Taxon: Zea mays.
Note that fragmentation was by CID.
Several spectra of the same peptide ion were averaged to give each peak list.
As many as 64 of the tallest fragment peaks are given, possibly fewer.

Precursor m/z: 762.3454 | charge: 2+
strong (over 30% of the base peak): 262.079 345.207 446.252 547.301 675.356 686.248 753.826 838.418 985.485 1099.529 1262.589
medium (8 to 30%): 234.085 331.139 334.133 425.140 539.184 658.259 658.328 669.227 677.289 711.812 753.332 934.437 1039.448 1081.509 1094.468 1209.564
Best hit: TC(cam)YNFYQTTPTK
Confidence: firm
Not ruled out: none in contention
PTMs: carbamidomethylation on C2 | Chemical formula: C68H98N16O22S | Residues whose order the peaks leave open: P10-K12
Peak assignments:
y7 838.418
y3 345.207
y10 1262.589
y9 1099.529
y8 985.485
y6 675.356
y5 547.301
b5 686.248
y4 446.252
b2 262.079
precursor-NH3++ 753.826
b4 539.184
b3 425.140
precursor-H2O++ 753.332
y11++ 711.812
y6-NH3 658.328
b5-NH3 669.227
y9-H2O 1081.509
a5 658.259
a2 234.085